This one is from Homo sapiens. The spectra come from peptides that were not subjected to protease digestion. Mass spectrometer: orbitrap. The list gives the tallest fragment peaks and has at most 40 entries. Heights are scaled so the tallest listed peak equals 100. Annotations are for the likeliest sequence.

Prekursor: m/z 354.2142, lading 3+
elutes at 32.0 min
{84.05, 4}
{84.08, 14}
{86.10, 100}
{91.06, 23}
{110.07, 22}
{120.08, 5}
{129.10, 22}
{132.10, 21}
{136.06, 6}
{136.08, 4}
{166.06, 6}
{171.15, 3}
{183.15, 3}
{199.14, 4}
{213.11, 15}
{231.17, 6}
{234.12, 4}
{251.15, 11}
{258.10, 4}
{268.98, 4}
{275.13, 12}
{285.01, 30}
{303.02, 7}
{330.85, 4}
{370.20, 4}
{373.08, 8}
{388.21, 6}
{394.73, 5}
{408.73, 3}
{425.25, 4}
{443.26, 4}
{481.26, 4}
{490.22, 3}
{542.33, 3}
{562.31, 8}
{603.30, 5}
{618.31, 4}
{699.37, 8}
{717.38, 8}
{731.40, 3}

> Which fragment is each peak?
mz,ion
132.10,y1 +L
231.17,y2 +V
251.15,b2 +IH
388.21,b3 +H
603.30,b6 +SGA
731.40,b7 +K
370.20,b3-H2O
171.15,int VV-CO
199.14,int VV
275.13,int HH
84.08,imm(K-NH3)
86.10,imm(L/I)
110.07,imm(H)

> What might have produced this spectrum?
IHHSGAKVVL, secure

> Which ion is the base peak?
Ion: imm(L/I). m/z: 86.10. Corresponds to the immonium ion of leucine or isoleucine.

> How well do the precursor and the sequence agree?
Referenced to the computed m/z of 354.2136, the error is +1.7 ppm.

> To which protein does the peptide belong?
T-complex protein 1 subunit eta (CCT7, Q99832), residues 281 to 290.